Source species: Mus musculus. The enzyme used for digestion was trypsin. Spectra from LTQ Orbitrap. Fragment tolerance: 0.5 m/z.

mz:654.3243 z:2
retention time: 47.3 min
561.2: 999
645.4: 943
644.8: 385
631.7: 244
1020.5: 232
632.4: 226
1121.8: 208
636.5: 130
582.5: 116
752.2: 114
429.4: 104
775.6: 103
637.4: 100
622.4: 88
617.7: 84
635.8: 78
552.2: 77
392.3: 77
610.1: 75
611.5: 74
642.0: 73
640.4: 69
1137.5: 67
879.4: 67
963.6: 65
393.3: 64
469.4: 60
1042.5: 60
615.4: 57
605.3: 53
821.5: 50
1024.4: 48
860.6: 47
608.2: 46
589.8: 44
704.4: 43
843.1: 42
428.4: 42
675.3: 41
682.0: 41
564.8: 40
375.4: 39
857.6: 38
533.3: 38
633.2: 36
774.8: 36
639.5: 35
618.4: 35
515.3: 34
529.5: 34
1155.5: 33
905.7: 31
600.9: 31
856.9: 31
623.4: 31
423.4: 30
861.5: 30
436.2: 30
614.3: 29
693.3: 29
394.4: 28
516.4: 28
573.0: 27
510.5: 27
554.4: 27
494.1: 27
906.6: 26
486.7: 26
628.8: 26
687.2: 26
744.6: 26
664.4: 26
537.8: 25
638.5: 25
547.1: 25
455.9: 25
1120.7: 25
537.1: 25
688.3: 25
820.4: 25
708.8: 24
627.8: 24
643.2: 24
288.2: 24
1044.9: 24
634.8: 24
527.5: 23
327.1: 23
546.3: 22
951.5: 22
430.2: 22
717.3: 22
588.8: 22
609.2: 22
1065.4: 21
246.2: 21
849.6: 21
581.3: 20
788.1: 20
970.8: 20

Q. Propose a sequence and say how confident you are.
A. SVTGGMC[Carbamidomethyl]SVYLK[Label:13C(6)] (confident)

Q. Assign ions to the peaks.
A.
mz,ion
288.2,b3
429.4,y3
515.3,b6-H2O
561.2,y10++
615.4,y5
645.4,precursor-H2O++
675.3,b7-H2O
693.3,b7
775.6,y6
963.6,y8
1020.5,y9
1042.5,b10
1121.8,y10
1137.5,b11-H2O
1155.5,b11